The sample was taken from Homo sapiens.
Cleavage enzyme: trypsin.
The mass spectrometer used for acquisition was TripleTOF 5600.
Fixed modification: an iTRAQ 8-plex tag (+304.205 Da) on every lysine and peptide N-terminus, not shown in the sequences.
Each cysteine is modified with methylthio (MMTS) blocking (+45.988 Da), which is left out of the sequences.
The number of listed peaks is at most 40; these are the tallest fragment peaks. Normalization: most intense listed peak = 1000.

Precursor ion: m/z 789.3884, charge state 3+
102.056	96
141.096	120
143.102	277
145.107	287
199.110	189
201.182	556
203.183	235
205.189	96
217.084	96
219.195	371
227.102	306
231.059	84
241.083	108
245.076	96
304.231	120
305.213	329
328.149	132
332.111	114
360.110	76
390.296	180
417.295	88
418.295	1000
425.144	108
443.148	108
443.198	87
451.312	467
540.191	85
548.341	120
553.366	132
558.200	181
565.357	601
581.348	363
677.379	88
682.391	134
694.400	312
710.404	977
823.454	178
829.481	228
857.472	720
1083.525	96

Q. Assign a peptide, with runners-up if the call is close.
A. IYEFPETDDEEENK (99%)

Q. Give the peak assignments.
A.
102.056 → immonium E
227.102 → internal-PE
231.059 → internal-DD
245.076 → internal-DE
305.213 → whole tag
328.149 → internal-PET
390.296 → a1
418.295 → b1
451.312 → y1
548.341 → y2-NH3
553.366 → a2
558.200 → internal-PETDD
565.357 → y2
677.379 → y3-NH3
694.400 → y3
710.404 → b3
823.454 → y4
857.472 → b4

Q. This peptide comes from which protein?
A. Septin-7 (SEPTIN7, Q16181), residues 222 to 235.

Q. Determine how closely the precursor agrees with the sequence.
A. A theoretical m/z of 789.3880 puts the error at +0.5 ppm.